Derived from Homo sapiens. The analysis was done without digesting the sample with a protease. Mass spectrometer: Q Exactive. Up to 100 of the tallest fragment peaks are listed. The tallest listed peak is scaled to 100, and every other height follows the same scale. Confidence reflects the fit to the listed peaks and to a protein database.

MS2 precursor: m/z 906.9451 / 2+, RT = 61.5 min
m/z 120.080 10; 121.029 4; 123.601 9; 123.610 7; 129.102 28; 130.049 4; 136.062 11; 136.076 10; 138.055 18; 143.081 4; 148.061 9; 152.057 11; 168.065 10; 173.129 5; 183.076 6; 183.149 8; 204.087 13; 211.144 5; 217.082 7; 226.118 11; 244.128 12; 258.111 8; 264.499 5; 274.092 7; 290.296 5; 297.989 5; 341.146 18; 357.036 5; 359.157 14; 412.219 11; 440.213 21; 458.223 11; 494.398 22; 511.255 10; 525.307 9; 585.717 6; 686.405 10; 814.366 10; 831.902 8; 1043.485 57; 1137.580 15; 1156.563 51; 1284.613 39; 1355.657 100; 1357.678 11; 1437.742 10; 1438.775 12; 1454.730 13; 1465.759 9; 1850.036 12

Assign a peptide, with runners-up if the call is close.
AADTVAQITQRFYEAE
How sure: confident, 99%
Alternatives: none

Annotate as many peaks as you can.
120.080 [imm(F)], 130.049 [y1-H2O], 136.076 [imm(Y)], 143.081 [b2], 148.061 [y1], 217.082 [DT internal], 258.111 [b3], 341.146 [b4-H2O], 359.157 [b4], 440.213 [b5-H2O], 458.223 [b5], 511.255 [b6-H2O], 814.366 [y6], 1043.485 [y8], 1137.580 [b11-H2O], 1156.563 [y9], 1284.613 [y10], 1355.657 [y11], 1437.742 [a13], 1454.730 [y12], 1465.759 [b13]

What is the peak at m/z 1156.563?
At m/z 1156.563: y9, corresponding to the last 9 residues (ITQRFYEAE), charge 1+.

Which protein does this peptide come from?
HLA class I histocompatibility antigen, alpha chain F (HLA-F, P30511), residues 156 to 171.

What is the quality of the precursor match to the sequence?
A theoretical m/z of 906.9418 puts the error at +3.7 ppm.